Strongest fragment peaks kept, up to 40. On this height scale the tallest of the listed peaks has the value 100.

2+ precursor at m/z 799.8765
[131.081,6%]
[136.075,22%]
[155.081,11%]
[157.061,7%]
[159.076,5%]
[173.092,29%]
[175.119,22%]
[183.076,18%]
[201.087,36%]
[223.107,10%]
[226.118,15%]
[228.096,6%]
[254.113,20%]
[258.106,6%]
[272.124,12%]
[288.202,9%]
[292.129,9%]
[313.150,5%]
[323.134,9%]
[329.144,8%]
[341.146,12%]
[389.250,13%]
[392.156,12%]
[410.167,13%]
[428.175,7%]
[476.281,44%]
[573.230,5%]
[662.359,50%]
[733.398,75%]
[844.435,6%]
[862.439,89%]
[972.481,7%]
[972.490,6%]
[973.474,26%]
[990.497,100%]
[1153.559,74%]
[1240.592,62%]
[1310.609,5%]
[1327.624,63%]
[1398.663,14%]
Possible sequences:
1) EAASSYQEAWSTLR (99%)
Modifications: none | Theoretical neutral mass: 1597.7372 Da | Matched intensity: 90% | Bond coverage: 12 of 13 | Residues whose order the peaks leave open: E1-A2
Fragment annotation: AS-CO internal (131.081) | Y immonium (136.075) | AS internal (159.076) | a2 (173.092) | y1 (175.119) | b2-H2O (183.076) | b2 (201.087) | b3-H2O (254.113) | QE internal (258.106) | b3 (272.124) | y2 (288.202) | YQ internal (292.129) | QEA internal (329.144) | b4-H2O (341.146) | y3 (389.250) | b5-H2O (428.175) | y4 (476.281) | y5 (662.359) | y6 (733.398) | y7-H2O (844.435) | y7 (862.439) | y8-H2O (972.490) | y8-NH3 (973.474) | y8 (990.497) | y9 (1153.559) | y10 (1240.592) | y11-NH3 (1310.609) | y11 (1327.624) | y12 (1398.663)

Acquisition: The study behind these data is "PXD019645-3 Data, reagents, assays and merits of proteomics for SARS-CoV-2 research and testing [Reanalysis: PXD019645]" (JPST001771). Experimental condition: material: cells. The proteins underwent trypsin digestion. Instrument of acquisition: Orbitrap Fusion Lumos.